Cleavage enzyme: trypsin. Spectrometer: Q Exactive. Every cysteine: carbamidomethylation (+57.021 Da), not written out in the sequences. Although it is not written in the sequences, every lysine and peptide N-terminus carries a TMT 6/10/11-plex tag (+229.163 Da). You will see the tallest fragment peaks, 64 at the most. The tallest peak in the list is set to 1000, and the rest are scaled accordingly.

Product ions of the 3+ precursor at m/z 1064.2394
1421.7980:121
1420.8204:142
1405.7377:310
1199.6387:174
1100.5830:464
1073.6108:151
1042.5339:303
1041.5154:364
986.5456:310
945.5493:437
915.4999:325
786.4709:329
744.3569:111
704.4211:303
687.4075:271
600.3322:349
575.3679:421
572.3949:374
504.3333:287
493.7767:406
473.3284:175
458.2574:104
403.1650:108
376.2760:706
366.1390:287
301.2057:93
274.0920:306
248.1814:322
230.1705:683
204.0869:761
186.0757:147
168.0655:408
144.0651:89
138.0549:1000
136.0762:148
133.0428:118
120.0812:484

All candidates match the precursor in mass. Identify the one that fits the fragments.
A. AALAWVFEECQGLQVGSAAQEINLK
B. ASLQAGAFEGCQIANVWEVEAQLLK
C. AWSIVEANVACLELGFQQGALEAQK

Selected: C, AWSIVEANVACLELGFQQGALEAQK. Matching the b and y ions to the spectrum gives 2 for A, 2 for B and 14 for C.

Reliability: 99%
Annotation:
  120.0812 imm. F
  133.0428 imm. C(cam)
  230.1705 cleaved tag
  301.2057 b(1)
  376.2760 y(1)
  403.1650 int CLE
  504.3333 y(2)
  575.3679 y(3)
  687.4075 b(4)
  704.4211 y(4)
  786.4709 b(5)
  915.4999 b(6)
  945.5493 y(7)
  986.5456 b(7)
  1073.6108 y(8)
  1100.5830 b(8)
  1199.6387 b(9)
  1405.7377 y(11)